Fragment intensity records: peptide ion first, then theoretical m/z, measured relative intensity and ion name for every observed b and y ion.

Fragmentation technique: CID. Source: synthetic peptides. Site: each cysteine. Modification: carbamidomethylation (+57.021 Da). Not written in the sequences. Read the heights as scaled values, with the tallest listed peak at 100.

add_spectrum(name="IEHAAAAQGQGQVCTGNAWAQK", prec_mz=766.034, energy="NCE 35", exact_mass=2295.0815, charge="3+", m_z=[275.171, 346.208, 380.193, 396.704, 425.214, 438.222, 451.230, 489.244, 518.237, 522.267, 532.288, 567.772, 581.784, 593.304, 603.325, 631.801, 660.312, 664.341, 711.333, 717.368, 724.341, 752.852, 774.389, 790.368, 792.400, 816.881, 847.389, 849.421, 852.400, 875.437, 882.908, 887.918, 923.437, 958.955, 975.947, 977.480, 1011.466, 1027.485, 1034.501, 1035.468, 1075.495, 1134.536, 1162.560, 1261.628, 1262.595, 1319.616], RelativeIntensity=[4, 19, 2, 2, 2, 4, 2, 5, 16, 7, 35, 21, 33, 14, 12, 63, 18, 16, 21, 14, 12, 30, 25, 5, 19, 12, 11, 9, 12, 42, 33, 2, 2, 4, 30, 32, 18, 2, 7, 100, 23, 30, 11, 11, 9, 7], annotation=["y(2)", "y(3)", "b(3)", "b(8)(2+)", "b(9)(2+)", "y(8)(2+)", "b(4)", "b(10)(2+)", "y(9)(2+)", "b(5)", "y(4)", "y(10)(2+)", "b(12)(2+)", "b(6)", "y(5)", "y(11)(2+)", "y(12)(2+)", "b(7)", "b(14)(2+)", "y(6)", "y(13)(2+)", "y(14)(2+)", "y(7)", "b(16)(2+)", "b(8)", "y(15)(2+)", "b(17)(2+)", "b(9)", "y(16)(2+)", "y(8)", "b(18)(2+)", "y(17)(2+)", "y(18)(2+)", "y(19)(2+)", "b(19)(2+)", "b(10)", "b(20)(2+)", "y(20)(2+)", "b(11)", "y(9)", "b(21)(2+)", "y(10)", "b(12)", "b(13)", "y(11)", "y(12)"])

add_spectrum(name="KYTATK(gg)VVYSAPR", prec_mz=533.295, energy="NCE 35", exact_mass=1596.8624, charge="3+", m_z=[272.172, 292.166, 297.156, 343.209, 346.690, 393.213, 396.224, 404.222, 430.241, 453.756, 464.250, 503.290, 517.293, 565.298, 567.817, 584.822, 593.304, 603.336, 628.338, 653.859, 663.856, 692.373, 735.391, 791.441, 807.436, 906.504, 1005.573], RelativeIntensity=[4, 4, 5, 10, 4, 5, 1, 2, 35, 16, 7, 60, 2, 17, 1, 16, 100, 1, 11, 3, 3, 30, 9, 5, 5, 7, 3], annotation=["y(2)", "b(2)", "y(5)(2+)", "y(3)", "y(6)(2+)", "b(3)", "y(7)(2+)", "b(6)(2+)", "y(4)", "b(7)(2+)", "b(4)", "b(8)(2+)", "y(8)(2+)", "b(5)", "y(9)(2+)", "b(9)(2+)", "y(5)", "y(10)(2+)", "b(10)(2+)", "y(11)(2+)", "b(11)(2+)", "y(6)", "y(12)(2+)", "y(7)", "b(6)", "b(7)", "b(8)"])

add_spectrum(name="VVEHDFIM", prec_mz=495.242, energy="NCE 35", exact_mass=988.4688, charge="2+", m_z=[150.058, 199.144, 263.142, 364.174, 420.716, 727.341, 791.339, 840.425], RelativeIntensity=[18, 2, 9, 3, 18, 16, 5, 100], annotation=["y(1)", "b(2)", "y(2)", "b(6)(2+)", "b(7)(2+)", "b(6)", "y(6)", "b(7)"])

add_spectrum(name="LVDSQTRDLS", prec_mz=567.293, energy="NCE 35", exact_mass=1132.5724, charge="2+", m_z=[213.160, 219.134, 328.187, 415.219, 458.230, 461.217, 490.262, 510.751, 514.772, 543.277, 591.310, 644.325, 719.368, 800.426, 806.400, 915.453, 921.427, 1028.537], RelativeIntensity=[9, 3, 5, 3, 20, 3, 6, 3, 100, 8, 15, 3, 5, 8, 10, 21, 48, 3], annotation=["b(2)", "y(2)", "b(3)", "b(4)", "b(8)(2+)", "y(8)(2+)", "y(4)", "y(9)(2+)", "b(9)(2+)", "b(5)", "y(5)", "b(6)", "y(6)", "b(7)", "y(7)", "b(8)", "y(8)", "b(9)"])

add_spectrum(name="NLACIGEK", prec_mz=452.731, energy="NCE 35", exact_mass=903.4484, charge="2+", m_z=[147.113, 228.134, 299.171, 333.177, 395.710, 446.261, 572.286, 606.292, 677.329, 758.350, 790.413], RelativeIntensity=[1, 26, 6, 3, 4, 2, 2, 16, 100, 2, 2], annotation=["y(1)", "b(2)", "b(3)", "y(3)", "y(7)(2+)", "y(4)", "b(5)", "y(5)", "y(6)", "b(7)", "y(7)"])